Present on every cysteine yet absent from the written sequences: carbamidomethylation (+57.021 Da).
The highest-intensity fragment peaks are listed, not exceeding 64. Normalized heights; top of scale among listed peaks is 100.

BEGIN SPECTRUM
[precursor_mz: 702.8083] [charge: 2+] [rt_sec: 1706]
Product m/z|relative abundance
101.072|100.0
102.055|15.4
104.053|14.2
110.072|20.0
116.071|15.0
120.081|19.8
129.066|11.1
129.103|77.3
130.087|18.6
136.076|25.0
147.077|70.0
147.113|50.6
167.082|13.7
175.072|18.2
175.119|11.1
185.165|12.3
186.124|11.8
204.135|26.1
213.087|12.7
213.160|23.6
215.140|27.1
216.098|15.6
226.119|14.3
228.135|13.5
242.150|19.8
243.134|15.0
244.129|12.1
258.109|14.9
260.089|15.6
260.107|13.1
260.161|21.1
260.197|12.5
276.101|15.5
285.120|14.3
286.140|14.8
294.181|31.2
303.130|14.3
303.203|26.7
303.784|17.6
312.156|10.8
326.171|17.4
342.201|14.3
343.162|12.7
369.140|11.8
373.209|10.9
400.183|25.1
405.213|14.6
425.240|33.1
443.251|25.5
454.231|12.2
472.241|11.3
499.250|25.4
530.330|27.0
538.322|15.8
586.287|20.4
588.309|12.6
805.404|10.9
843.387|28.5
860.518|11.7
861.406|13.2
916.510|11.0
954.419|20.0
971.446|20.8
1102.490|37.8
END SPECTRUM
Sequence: SSQMQEQYEFK [almost certain]
Error: -0.5 ppm
Intensity explained: 45%
Peak assignments: 101.07 immonium Q, 102.06 immonium E, 104.05 immonium M, 120.08 immonium F, 129.10 y1-H2O, 130.09 y1-NH3, 136.08 immonium Y, 147.08 a2, 147.11 y1, 175.07 b2, 285.12 b3-H2O, 294.18 y2, 303.13 b3, 405.21 y3-H2O, 586.29 y4, 843.39 y6, 954.42 y7-NH3, 971.45 y7, 1102.49 y8

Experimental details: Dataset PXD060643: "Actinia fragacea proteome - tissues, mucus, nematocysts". Species: Actinia fragacea. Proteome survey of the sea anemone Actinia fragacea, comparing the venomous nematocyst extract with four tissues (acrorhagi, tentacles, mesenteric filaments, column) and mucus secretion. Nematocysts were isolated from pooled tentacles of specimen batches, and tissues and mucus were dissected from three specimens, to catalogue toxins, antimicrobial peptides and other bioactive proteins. Experimental condition: extract: SDT buffer protein extract, trypsin digest. Protein cleavage by trypsin. Fragmentation was carried out by HCD, with Q Exactive HF as the instrument.